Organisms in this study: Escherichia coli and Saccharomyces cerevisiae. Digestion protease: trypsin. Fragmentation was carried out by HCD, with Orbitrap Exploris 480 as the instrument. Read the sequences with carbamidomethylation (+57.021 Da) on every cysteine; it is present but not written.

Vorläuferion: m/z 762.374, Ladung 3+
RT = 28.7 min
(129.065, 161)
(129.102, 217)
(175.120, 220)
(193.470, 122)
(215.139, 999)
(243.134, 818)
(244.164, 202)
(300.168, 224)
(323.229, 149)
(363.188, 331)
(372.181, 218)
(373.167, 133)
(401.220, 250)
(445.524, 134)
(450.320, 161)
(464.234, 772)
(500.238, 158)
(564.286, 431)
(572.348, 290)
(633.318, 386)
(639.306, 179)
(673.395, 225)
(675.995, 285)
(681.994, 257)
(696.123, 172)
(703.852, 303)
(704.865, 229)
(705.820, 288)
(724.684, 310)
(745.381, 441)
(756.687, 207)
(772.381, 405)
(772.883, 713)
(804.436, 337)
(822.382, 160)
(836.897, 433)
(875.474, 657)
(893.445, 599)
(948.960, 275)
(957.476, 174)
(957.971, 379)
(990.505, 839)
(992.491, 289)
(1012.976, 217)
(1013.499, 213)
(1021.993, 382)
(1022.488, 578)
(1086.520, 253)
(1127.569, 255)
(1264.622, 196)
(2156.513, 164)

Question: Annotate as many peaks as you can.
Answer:
mz,ion
175.120,y1
572.348,y5
673.395,y6
804.436,y7
875.474,y8
990.505,y9
1127.569,y10
564.286,y10^2
1264.622,y11
703.852,y13^2
772.381,y14^2
836.897,y15^2
893.445,y16^2
957.476,y17^2
1021.993,y18^2
1086.520,y19^2
724.684,y19^3
243.134,b2
372.181,b3
500.238,b4
705.820,b12^2
948.960,y17-NH3^2
1012.976,y18-H2O^2
1013.499,y18-NH3^2
639.306,b11-H2O^2
215.139,a2
756.687,precursor-NH3^3
772.883,y14^2 isotope
957.971,y17^2 isotope
1022.488,y18^2 isotope

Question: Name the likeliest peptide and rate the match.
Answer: LEEQLEHAAHHDAMTGLLNR
Estimated probability: 99%